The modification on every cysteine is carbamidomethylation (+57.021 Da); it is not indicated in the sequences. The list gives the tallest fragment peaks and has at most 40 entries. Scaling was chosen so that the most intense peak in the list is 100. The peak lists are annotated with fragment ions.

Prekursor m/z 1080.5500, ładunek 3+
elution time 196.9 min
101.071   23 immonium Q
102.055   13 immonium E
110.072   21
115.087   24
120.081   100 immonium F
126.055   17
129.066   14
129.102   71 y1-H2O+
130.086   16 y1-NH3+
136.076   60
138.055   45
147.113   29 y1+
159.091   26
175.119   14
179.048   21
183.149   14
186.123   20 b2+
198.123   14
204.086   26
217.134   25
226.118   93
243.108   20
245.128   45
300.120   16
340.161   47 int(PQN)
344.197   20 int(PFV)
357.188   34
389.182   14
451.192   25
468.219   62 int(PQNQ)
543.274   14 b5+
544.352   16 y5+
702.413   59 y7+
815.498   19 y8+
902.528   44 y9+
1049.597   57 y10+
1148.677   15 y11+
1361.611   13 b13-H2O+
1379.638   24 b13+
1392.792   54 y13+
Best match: GKLEDGTEFDSSLPQNQPFVFSLGTGQVIK at M+1 90%
Molecular formula: C145H224N36O48
Theoretical neutral mass: 3237.6194 Da
Explained intensity: 56%
Measured neutral mass: 3238.628 Da (M+1 peak)

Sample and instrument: The sample is from Homo sapiens. Sample conditions: material: peripheral blood mononuclear cells; treatment: inflammatory stimulation plus dexamethasone; extract: cytoplasmic proteins. Tandem mass spectra were obtained by HCD.